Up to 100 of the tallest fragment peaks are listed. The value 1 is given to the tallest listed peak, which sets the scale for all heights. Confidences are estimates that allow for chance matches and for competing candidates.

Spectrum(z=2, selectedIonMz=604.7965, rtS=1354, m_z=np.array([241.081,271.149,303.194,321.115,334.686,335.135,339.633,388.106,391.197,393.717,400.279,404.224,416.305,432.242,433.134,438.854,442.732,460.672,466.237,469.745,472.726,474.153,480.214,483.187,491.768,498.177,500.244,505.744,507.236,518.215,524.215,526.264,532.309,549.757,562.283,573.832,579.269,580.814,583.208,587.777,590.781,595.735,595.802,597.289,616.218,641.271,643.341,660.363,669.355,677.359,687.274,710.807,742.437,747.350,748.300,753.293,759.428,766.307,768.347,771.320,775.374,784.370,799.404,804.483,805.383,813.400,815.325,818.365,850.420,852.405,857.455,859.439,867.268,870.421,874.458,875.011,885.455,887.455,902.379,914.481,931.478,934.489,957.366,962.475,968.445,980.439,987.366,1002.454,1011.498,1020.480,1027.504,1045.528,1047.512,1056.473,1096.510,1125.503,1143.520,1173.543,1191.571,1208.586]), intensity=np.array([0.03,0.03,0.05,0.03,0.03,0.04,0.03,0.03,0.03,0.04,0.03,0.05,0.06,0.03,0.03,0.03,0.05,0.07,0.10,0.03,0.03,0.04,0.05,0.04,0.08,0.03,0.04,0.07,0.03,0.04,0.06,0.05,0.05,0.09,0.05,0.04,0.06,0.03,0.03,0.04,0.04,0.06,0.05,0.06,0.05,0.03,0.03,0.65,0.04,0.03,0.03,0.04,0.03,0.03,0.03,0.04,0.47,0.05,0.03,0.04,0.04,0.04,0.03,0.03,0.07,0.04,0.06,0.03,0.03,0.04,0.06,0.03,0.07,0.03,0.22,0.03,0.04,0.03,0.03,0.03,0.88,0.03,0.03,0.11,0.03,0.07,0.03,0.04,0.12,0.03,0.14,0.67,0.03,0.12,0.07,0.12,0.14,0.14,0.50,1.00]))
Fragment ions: 335.135 (b3) | 416.305 (y3) | 433.134 (b4-17) | 466.237 (y8^2) | 595.802 (parent-18^2) | 643.341 (y5-17) | 660.363 (y5) | 759.428 (y6) | 874.458 (y7) | 931.478 (y8) | 1027.504 (y9-18) | 1045.528 (y9) | 1208.586 (parent)
Likeliest peptide: YNGDVEDIKR
Confidence: almost certain
Other candidates: none
Mods: none
Formula: C51H81N15O19
Calculated mass: 1207.5833 Da
Precursor mass error: -4.0 ppm
Bond coverage: 6 of 9
Taxon: Homo sapiens

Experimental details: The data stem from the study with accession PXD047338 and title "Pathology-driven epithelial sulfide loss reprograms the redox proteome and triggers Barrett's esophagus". The biological source of the sample is Homo sapiens. Sample conditions: material: esophageal biopsy. The sample was digested using trypsin. Acquisition instrument: timsTOF Pro 2.